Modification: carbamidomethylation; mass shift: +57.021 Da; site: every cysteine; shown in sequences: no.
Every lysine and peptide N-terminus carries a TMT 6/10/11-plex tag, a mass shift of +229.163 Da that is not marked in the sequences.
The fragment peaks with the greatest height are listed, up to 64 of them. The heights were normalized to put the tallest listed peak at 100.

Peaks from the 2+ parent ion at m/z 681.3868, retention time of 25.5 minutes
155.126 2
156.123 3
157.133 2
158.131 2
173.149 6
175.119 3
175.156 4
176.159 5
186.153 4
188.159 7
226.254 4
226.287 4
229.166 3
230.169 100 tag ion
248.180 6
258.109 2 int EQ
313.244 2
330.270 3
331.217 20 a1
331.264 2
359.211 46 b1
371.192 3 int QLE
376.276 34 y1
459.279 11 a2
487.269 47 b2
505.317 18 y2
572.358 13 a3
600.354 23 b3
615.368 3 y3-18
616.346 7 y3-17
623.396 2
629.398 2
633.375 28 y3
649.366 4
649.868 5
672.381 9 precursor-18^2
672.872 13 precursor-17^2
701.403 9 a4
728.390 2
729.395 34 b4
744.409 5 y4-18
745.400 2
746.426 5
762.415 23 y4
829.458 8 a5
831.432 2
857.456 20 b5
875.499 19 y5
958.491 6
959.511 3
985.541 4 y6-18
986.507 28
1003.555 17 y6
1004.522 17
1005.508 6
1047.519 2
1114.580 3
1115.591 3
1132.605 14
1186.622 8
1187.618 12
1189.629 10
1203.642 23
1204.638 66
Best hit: EQLEQEK [0.99]
Calculated mass: 1360.7604 Da; Precursor mass error: -1.0 ppm; Bonds covered: 6 of 6; From protein: Eukaryotic translation initiation factor 4 gamma 2 (EIF4G2, P78344); Species: Homo sapiens; Residues whose order the peaks leave open: none

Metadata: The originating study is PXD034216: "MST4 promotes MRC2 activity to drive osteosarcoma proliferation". The biological source of the sample is Homo sapiens. Sample conditions: strain: SaOS-2; material: osteosarcoma cells; tmt mix: MST4 overexpression and empty vector control, three replicates each. The proteins were cleaved with trypsin. MS instrument: Orbitrap Fusion | fragmentation: HCD.